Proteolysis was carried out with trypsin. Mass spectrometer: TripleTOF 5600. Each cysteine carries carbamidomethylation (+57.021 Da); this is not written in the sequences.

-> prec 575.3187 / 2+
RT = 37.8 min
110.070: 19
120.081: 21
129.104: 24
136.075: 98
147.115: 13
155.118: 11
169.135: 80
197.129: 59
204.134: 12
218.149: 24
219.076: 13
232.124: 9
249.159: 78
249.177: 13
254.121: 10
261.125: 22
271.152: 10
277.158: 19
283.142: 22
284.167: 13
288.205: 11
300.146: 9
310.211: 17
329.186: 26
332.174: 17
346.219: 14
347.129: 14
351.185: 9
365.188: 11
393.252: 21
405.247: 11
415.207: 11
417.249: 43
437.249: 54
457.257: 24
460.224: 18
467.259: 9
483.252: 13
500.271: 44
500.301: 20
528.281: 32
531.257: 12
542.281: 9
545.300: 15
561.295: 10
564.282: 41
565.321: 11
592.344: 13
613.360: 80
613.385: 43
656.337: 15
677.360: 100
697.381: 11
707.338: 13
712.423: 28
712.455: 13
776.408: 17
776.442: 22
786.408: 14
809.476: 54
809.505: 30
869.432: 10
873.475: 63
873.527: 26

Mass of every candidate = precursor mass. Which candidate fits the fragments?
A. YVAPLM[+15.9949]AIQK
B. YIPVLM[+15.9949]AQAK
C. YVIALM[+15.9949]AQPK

Answer: B, YIPVLM[+15.9949]AQAK. The number of matched b and y ions is 1 for A, 9 for B and 1 for C.

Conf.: very strong
Ions assigned: 677.360 (y(6)) | 136.075 (imm Y) | 249.159 (a(2)) | 873.475 (y(8)) | 437.249 (y(8)^2) | 417.249 (y(4)) | 564.282 (y(5)) | 329.186 (y(3)-NH3) | 129.104 (y(1)-H2O) | 218.149 (y(2)) | 776.442 (y(7)) | 277.158 (b(2)) | 460.224 (int. LM[+15.9949]AQ) | 310.211 (int. IPV) | 786.408 (b(7)-H2O) | 346.219 (a(3)) | 147.115 (y(1)) | 405.247 (y(8)-CH4SO^2)